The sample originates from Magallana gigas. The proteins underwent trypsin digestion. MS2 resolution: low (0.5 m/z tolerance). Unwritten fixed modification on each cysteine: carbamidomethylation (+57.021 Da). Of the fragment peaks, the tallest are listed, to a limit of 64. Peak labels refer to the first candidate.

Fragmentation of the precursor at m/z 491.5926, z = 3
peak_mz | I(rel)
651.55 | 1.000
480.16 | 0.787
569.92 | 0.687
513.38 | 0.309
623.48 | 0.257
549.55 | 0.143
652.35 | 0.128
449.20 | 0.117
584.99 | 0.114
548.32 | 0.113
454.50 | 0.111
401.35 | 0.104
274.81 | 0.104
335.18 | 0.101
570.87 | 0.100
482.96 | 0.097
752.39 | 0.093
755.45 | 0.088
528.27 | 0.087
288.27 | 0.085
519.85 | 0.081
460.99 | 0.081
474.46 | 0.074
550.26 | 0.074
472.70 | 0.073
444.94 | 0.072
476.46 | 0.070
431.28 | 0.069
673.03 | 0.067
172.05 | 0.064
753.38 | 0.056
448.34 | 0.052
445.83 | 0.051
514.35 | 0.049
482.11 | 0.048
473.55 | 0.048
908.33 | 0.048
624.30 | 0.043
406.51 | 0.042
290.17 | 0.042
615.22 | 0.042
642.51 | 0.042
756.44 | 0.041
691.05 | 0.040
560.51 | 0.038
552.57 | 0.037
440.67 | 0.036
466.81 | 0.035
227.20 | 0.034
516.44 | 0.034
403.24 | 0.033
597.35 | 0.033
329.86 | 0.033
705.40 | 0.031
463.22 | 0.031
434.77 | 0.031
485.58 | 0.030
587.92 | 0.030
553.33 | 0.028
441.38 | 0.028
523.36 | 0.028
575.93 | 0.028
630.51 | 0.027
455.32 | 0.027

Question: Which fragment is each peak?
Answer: 288.27: y_2 +LR, 401.35: y_3 +L, 548.32: y_4 +F, 274.81: y_4^2, 444.94: y_8^2, 513.38: y_9^2 +H, 569.92: y_10^2 +I, 651.55: y_11^2 +Y, 172.05: b_2 +GN, 335.18: b_3 +Y, 448.34: b_4 +I, 463.22: b_9^2, 454.50: b_9-H2O^2

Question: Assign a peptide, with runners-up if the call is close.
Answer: GNYIHPDGAFLLR (confident)

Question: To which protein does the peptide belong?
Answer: Growth factor receptor-bound protein 2 (A0A8W8NZN0), residues 81 to 93 (shared; other genes: 1).

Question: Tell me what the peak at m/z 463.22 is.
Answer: The ion b_9^2 accounts for m/z 463.22: the first 9 residues (GNYIHPDGA), charge 2+.

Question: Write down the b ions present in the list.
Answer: b2, b3, b4 and b9.

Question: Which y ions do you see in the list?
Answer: y2, y3, y4, y8, y9, y10 and y11.